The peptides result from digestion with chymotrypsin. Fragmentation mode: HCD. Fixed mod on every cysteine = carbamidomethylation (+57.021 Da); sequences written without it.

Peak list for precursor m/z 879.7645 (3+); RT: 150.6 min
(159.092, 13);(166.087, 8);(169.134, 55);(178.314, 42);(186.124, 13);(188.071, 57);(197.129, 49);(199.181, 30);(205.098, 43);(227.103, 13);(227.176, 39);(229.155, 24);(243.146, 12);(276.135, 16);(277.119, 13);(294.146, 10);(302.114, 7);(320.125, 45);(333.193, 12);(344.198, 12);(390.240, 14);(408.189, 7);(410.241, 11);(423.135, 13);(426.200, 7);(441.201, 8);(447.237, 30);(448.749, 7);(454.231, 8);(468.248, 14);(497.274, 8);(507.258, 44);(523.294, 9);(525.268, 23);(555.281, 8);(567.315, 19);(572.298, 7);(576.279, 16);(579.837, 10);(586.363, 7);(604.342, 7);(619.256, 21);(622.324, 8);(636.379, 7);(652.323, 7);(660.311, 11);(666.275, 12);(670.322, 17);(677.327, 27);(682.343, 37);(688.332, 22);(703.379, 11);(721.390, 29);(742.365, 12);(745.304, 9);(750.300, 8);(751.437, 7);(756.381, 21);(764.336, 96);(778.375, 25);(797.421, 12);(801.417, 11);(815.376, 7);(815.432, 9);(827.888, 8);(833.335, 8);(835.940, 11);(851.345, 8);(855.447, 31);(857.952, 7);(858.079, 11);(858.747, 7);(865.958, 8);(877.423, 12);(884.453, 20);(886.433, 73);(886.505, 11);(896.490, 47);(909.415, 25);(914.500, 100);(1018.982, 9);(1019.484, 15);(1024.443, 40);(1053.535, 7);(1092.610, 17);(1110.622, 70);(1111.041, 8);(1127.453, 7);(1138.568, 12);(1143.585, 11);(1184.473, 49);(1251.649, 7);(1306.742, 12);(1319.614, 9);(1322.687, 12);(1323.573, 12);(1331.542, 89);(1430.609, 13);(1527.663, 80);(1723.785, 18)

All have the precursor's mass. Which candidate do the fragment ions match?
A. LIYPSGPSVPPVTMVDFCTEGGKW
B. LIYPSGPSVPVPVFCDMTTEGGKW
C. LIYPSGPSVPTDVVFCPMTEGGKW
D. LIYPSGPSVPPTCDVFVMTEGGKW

The answer is LIYPSGPSVPVPVFCDMTTEGGKW, option B. Matching the b and y ions to the spectrum gives 11 for A, 21 for B, 10 for C and 10 for D.

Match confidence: 99%
Assignments: b(9)+ 914.500, y(13)++ 764.336, y(11)+ 1331.542, y(13)+ 1527.663, b(11)+ 1110.622, VP-CO internal 169.134, y(10)+ 1184.473, VP internal 197.129, b(9)-H2O+ 896.490, y(1)+ 205.098, y(9)+ 1024.443, b(2)+ 227.176, y(4)+ 447.237, a(2)+ 199.181, y(6)+ 677.327, y(8)+ 909.415, y(7)+ 778.375, PSGPSV internal 525.268, PVFCD internal 619.256, y(15)+ 1723.785, b(11)-H2O+ 1092.610, y(5)+ 576.279, b(3)+ 390.240, Imm-W 159.092, FCD internal 423.135, y(12)+ 1430.609, GK internal 186.124, GGK internal 243.146, y(11)++ 666.275, PVF internal 344.198, b(13)+ 1306.742, b(8)-H2O+ 797.421, y(2)+ 333.193, a(9)+ 886.505, b(8)+ 815.432, PVFCDM internal 750.300, PSGPS internal 426.200